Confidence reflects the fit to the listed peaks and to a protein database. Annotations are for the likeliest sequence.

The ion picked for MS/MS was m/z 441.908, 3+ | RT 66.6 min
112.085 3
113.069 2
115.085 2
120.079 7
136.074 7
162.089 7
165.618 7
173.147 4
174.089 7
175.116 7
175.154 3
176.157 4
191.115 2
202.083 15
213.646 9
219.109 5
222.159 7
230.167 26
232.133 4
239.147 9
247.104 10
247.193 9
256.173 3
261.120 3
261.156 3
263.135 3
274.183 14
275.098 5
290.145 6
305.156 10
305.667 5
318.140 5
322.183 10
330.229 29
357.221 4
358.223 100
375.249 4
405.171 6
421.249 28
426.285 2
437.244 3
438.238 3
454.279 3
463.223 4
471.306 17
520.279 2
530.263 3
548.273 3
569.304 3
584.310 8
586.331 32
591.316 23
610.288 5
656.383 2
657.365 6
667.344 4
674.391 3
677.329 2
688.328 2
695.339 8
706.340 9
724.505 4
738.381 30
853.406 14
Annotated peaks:
- 112.09: immonium R-NH3
- 120.08: immonium F
- 136.07: immonium Y
- 219.11: internal T(-18.01)Y-CO
- 230.17: whole tag
- 247.10: internal T(-18.01)Y
- 256.17: internal VR
- 263.14: internal YV
- 305.16: y2-NH3
- 318.14: internal AT(-18.01)Y
- 322.18: y2
- 330.23: a1
- 358.22: b1
- 421.25: y3
- 454.28: b2-NH3
- 471.31: b2
- 569.30: b3-NH3
- 584.31: y4
- 586.33: b3
- 657.37: b4
- 667.34: y5
- 738.38: y6
- 853.41: y7
Top hit: (+229.16)-QIDAT(-18.01)YVRF [0.90]
Formula: C59[13C]4H95N14[15N]O16 | Calculated monoisotopic mass: 1322.7186 Da | Bonds covered: 7 of 8 | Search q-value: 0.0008 | Taxon: Mus musculus

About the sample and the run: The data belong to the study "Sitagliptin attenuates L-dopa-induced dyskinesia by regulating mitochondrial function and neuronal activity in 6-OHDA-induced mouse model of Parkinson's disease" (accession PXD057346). Sampled organism(s): Mus musculus. Conditions of this sample: run type: fraction series; material: striatum; mixed conditions: vehicle + L-dopa and sitagliptin + L-dopa; fraction: fraction 01. The enzyme used for digestion was trypsin. Fragmentation was carried out by HCD, with Orbitrap Exploris 240 as the instrument.